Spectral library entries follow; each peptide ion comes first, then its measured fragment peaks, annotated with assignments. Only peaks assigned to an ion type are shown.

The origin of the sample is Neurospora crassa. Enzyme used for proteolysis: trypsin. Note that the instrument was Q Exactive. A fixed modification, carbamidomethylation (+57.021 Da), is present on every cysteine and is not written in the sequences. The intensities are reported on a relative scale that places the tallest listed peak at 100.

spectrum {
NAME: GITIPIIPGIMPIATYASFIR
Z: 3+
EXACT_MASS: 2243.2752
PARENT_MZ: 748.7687
#Peak m/z	norm. int.	Annotation
104.054	25	Imm-M
120.081	19	Imm-F
136.076	19	Imm-Y
143.118	47	a2
155.082	31	int. PG
171.113	38	b2
175.120	18	y1
183.150	95	int. IP-CO
211.145	95	int. IP
217.138	9	int. IM-CO
245.132	7	int. IM
254.151	100	b3-H2O
268.166	59	int. IPG
271.177	6	y2-NH3
272.161	58	b3
282.182	11	int. PIA
288.204	6	y2
324.230	23	int. IPI
367.235	25	b4-H2O
381.249	8	int. IIPG
399.207	17	int. PGIM
464.288	5	b5-H2O
478.304	10	int. PIIPG
496.262	5	int. PGIMP
522.305	13	y4
577.374	11	b6-H2O
591.388	8	int. PIIPGI
593.342	25	y5
609.341	7	int. PGIMPI
756.406	24	y6
857.452	32	y7
928.491	53	y8
1041.575	14	y9
1120.621	8	y10-H2O
1121.609	7	y10-NH3
1138.628	72	y10
1269.668	13	y11
1536.824	22	y14
}
Confidence in the match: 99%